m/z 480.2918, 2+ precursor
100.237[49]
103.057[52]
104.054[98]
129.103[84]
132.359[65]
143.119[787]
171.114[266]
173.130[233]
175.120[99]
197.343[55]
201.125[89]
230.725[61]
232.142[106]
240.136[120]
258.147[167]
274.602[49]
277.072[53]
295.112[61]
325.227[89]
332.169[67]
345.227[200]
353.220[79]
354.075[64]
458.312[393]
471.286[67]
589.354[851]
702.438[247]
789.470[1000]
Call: GISLMLLGR
Match confidence: almost certain
Theoretical neutral mass: 958.5634 Da
Precursor error: +5.9 ppm
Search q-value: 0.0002
Observed mass: 958.569 Da
Annotation: 789.470: y7; 589.354: y5; 143.119: a2; 458.312: y4; 171.114: b2; 702.438: y6; 173.130: internal-IS-CO; 345.227: y3; 258.147: b3; 240.136: b3-H2O; 232.142: y2; 175.120: y1; 104.054: immonium M; 201.125: internal-IS; 353.220: b4-H2O; 332.169: internal-SLM; 471.286: parent-H2O 2+

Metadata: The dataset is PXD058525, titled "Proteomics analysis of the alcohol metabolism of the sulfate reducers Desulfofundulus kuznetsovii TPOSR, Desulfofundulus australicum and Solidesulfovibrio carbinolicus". The sample: material: cells; genotype: wild type; treatment: electron donor: methanol; dose: 20 mM; medium: sulfate basal medium with cobalt and vitamin B12; time: mid-exponential phase. The protease used was trypsin. Tandem mass spectra were obtained on Orbitrap Exploris 480 by means of HCD fragmentation.